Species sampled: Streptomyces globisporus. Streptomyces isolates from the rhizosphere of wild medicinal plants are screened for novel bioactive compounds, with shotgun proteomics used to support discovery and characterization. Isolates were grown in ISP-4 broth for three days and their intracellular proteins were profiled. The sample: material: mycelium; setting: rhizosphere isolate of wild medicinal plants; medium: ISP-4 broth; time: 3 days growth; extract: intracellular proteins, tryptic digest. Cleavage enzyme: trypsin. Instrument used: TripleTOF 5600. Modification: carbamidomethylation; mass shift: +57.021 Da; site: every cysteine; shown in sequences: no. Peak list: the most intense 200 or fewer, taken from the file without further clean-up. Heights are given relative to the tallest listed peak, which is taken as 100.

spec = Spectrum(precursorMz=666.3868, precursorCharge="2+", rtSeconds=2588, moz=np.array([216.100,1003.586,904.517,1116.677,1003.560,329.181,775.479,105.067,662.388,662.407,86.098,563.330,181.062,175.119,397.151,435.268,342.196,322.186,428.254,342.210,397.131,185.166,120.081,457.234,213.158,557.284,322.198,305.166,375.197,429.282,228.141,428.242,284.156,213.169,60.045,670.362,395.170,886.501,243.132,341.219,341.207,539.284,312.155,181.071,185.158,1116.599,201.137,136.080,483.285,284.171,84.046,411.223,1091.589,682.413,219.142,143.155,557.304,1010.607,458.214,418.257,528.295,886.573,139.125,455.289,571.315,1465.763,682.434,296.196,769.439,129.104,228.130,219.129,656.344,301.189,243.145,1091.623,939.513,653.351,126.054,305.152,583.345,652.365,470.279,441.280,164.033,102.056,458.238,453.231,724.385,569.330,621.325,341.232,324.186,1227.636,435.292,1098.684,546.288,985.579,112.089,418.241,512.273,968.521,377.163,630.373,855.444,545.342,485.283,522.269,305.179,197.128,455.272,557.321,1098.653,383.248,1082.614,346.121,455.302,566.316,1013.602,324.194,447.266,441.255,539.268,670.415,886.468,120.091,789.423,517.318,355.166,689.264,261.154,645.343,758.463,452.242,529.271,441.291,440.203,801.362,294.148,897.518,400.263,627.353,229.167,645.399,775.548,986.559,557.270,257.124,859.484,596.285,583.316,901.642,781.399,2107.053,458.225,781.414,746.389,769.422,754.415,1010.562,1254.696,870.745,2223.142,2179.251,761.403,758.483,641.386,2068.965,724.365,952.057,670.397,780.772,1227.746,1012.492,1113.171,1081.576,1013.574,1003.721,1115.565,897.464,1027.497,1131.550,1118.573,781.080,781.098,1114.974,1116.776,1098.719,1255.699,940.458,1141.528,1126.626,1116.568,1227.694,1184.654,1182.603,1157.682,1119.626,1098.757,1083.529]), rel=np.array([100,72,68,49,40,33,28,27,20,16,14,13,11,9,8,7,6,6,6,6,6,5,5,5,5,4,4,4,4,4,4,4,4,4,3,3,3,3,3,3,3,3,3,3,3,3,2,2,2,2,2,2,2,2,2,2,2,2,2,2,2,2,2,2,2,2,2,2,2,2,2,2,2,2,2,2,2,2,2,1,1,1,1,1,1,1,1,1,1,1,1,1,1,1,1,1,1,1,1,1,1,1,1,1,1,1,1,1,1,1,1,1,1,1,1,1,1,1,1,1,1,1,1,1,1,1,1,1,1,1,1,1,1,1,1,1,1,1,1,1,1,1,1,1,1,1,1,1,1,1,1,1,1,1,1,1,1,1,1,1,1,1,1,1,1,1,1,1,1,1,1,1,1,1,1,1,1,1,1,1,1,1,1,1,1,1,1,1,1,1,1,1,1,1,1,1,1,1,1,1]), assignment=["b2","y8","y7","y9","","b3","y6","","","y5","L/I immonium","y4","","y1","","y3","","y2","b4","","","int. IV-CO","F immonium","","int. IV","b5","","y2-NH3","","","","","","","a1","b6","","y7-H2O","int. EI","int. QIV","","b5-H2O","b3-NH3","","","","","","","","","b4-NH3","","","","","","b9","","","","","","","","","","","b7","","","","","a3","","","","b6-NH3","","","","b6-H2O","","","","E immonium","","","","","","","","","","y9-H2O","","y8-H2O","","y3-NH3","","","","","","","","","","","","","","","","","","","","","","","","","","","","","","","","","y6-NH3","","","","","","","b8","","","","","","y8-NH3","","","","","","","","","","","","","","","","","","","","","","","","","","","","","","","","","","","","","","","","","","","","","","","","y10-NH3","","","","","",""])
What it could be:
- SQIVEIVQLFR	almost certain
PTMs: none | Calculated mass: 1330.7609 Da | Explained intensity: 61% | Backbone bonds with an ion: 9 of 10 | Protein match: Acetolactate synthase small subunit (ilvN, A0A2U8NK82) | Taxon: Streptomyces globisporus | Stretches of unproven order: S1-Q2